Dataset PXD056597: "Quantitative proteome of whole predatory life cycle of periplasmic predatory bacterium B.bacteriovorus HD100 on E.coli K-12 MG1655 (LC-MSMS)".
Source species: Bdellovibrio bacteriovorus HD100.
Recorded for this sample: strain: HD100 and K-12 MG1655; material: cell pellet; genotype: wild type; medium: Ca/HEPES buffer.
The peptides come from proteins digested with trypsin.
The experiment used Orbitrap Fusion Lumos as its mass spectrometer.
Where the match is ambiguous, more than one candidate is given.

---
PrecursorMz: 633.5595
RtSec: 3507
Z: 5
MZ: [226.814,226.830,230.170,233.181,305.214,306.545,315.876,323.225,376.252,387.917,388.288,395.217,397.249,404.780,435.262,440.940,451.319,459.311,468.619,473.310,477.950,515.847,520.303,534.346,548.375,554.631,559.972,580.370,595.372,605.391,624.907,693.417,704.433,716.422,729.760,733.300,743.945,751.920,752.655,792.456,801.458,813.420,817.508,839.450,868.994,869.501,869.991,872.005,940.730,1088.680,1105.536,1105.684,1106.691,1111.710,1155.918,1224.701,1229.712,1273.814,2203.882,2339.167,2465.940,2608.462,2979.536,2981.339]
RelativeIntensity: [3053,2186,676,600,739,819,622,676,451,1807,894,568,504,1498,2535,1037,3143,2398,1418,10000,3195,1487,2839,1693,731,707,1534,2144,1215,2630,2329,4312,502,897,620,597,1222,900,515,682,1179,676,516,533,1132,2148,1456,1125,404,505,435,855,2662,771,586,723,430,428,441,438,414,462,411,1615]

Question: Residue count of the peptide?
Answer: The peptide is 16 residues long.

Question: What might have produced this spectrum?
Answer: (+304.21)-K(+304.21)AHPFNQMDTPEEFK(+304.21)K(+304.21)
Conf.: near certain

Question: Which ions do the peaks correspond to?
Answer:
305.214: cleaved tag
315.876: b3+++
397.249: b5+++
404.780: b2++
435.262: b6+++
451.319: y1
473.310: b3++
477.950: b7+++
515.847: y3++
559.972: b9+++
580.370: y4++
595.372: b5++
693.417: y6++
716.422: b7++
733.300: int PFNQMD
743.945: y7++
792.456: y8-H2O++
801.458: y8++
839.450: b9++

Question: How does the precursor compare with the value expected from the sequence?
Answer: Error -1.0 ppm vs. calculated m/z 633.5601.

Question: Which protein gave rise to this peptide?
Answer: Maleylacetoacetate isomerase / glutathione S-transferase (maiA, Q6MR10), residues 211 to 226.

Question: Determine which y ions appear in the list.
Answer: y1, y3, y4, y6, y7 and y8.

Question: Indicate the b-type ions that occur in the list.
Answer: b2, b3, b5, b6, b7 and b9.